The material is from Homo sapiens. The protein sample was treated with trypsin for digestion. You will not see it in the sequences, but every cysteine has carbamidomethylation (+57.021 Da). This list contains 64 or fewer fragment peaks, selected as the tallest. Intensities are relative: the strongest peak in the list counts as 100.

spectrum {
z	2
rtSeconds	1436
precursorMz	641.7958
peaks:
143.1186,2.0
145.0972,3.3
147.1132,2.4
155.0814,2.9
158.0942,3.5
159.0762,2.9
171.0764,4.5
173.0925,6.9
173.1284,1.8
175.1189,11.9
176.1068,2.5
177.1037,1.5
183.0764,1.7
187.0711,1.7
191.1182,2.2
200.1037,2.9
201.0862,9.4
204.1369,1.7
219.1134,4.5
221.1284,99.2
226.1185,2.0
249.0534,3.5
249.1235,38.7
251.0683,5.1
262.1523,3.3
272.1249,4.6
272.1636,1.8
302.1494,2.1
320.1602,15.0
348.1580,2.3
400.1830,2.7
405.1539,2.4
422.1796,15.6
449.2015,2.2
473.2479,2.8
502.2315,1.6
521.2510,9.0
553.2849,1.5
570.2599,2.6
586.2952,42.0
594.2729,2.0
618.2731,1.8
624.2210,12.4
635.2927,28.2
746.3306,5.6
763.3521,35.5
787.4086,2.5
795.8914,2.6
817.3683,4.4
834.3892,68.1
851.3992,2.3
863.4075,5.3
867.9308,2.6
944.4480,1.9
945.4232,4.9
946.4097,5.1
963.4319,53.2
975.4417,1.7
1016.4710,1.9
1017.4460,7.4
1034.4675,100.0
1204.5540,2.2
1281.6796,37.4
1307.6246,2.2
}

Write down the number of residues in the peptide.
It has 11 residues.

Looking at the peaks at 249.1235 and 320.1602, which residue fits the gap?
Measured gap 71.0367 versus residue mass 71.0371: a match to alanine (A).

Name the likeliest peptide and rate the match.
{"TFAEAQNVCSR": 0.99}

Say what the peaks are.
158.0942,y(1)-NH3
173.0925,internal-AE-CO
175.1189,y(1)
183.0764,internal-AE-H2O
191.1182,internal-FA-CO
200.1037,internal-AQ
201.0862,internal-AE
219.1134,internal-FA
221.1284,a(2)
249.1235,b(2)
262.1523,y(2)
272.1249,internal-AEA
302.1494,b(3)-H2O
320.1602,b(3)
348.1580,internal-FAE
400.1830,internal-AEAQ
405.1539,y(3)-NH3
422.1796,y(3)
449.2015,b(4)
502.2315,b(5)-H2O
521.2510,y(4)
635.2927,y(5)
746.3306,y(6)-NH3
763.3521,y(6)
817.3683,y(7)-NH3
834.3892,y(7)
945.4232,y(8)-H2O
946.4097,y(8)-NH3
963.4319,y(8)
1017.4460,y(9)-NH3
1034.4675,y(9)

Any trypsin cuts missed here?
Count: 0.

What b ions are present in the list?
b2, b3 and b4.

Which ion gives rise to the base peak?
m/z 1034.4675 = y(9); the last 9 residues (AEAQNVCSR), charge 1+.

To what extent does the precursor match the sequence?
The theoretical value, m/z 641.7959, yields a relative error of -0.1 ppm.